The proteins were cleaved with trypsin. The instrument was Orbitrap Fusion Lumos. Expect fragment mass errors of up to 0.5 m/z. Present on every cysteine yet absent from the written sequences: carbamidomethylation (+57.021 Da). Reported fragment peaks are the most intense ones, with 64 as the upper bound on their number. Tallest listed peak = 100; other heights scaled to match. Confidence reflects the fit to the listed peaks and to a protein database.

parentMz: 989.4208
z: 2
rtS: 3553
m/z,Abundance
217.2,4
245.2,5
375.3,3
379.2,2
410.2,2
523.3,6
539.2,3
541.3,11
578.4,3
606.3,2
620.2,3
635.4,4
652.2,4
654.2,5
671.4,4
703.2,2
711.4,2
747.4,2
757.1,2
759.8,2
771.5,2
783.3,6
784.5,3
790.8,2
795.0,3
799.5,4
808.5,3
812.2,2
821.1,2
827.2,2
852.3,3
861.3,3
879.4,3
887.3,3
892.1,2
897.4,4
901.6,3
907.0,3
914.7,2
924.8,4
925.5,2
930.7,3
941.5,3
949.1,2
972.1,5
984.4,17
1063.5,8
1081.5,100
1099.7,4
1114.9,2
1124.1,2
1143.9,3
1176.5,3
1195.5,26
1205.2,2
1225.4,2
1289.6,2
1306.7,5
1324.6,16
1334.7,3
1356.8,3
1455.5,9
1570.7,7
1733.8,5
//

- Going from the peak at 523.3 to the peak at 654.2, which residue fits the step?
  The interval measures 130.9 and matches methionine (M), residue mass 131.0.

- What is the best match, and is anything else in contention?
  MLYDMENPPSEEYFGR
Conf.: 99%

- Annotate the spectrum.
  217.2 a2 | 245.2 b2 | 379.2 y3 | 523.3 b4 | 541.3 y9(2+) | 654.2 b5 | 671.4 y5 | 879.4 b7-H2O | 887.3 y7 | 897.4 b7 | 984.4 y8 | 1063.5 y9-H2O or a9 | 1081.5 y9 | 1195.5 y10 | 1289.6 b11-H2O | 1306.7 y11-H2O | 1324.6 y11 | 1455.5 y12 | 1570.7 y13 | 1733.8 y14

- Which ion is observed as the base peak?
  At m/z 1081.5: y9, corresponding to the last 9 residues (PPSEEYFGR), charge 1+.

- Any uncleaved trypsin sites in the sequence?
  No site was missed.